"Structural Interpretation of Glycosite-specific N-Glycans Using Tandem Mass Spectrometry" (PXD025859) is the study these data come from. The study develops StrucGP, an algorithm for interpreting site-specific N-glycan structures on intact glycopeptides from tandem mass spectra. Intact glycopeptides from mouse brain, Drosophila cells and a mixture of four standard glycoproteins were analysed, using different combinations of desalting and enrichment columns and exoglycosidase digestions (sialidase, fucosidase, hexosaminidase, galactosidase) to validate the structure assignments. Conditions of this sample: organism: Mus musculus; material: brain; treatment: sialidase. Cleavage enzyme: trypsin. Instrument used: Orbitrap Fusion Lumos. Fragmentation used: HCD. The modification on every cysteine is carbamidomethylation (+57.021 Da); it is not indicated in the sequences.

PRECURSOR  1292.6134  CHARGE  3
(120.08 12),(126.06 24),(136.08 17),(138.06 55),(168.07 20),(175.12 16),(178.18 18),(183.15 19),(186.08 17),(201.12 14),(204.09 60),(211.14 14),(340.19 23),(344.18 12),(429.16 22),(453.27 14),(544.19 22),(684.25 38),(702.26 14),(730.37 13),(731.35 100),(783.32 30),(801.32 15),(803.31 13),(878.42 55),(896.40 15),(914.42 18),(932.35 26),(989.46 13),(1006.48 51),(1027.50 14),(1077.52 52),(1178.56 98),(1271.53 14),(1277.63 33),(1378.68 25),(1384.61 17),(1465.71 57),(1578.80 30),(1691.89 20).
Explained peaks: no assignments
Sequence: none found
Precursor neutral mass: 3874.818 Da